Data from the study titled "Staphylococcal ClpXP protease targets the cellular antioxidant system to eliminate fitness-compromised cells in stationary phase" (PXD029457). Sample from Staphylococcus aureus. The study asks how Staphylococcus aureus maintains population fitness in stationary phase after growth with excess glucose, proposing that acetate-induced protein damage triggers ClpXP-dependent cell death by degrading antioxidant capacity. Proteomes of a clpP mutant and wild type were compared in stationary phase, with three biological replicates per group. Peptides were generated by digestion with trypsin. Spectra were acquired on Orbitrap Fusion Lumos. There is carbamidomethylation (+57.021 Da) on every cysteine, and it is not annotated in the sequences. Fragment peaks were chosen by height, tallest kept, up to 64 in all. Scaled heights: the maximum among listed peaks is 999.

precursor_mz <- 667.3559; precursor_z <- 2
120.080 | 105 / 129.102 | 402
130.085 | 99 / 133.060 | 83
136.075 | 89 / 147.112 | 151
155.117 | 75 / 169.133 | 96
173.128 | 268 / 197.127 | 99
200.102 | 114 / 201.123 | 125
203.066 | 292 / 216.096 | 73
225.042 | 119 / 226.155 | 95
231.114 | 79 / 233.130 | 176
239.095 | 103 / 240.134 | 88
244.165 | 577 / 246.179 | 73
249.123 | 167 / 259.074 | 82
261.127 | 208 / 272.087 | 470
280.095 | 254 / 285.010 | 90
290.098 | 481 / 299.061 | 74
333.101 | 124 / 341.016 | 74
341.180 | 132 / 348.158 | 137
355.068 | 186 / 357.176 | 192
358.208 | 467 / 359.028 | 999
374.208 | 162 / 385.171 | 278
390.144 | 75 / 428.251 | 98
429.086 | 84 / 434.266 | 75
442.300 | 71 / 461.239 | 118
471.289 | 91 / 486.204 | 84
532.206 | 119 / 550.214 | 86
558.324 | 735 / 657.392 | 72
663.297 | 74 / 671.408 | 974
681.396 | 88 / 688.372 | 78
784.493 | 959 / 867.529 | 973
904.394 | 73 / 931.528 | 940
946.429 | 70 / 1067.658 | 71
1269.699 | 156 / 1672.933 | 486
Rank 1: SDSIM[Oxidation]ILSINPK
Estimated probability: 99%
Modifications: oxidation on M5; Chemical formula: C57H100N14O20S; Calculated monoisotopic mass: 1332.6959 Da; Explained intensity: 66%; Bond coverage: 10 of 11; Observed mass: 1332.697 Da
Interpreted peaks:
y6	671.408
y8-CH4SO	867.529
y7	784.493
y8	931.528
y5	558.324
y2	244.165
b3	290.098
b3-H2O	272.087
y3	358.208
y1-H2O	129.102
b2	203.066
b4-H2O	385.171
internal-SI-CO	173.128
internal-IM[Oxidation]	261.127
internal-IM[Oxidation]-CO	233.130
internal-IM[Oxidation]I	374.208
y1	147.112
internal-SIM[Oxidation]	348.158
y3-NH3	341.180
internal-SI	201.123
b5-H2O	532.206
internal-SIM[Oxidation]I	461.239
y1-NH3	130.085
internal-LSIN	428.251
y2-H2O	226.155
y4	471.289
b5	550.214
b6	663.297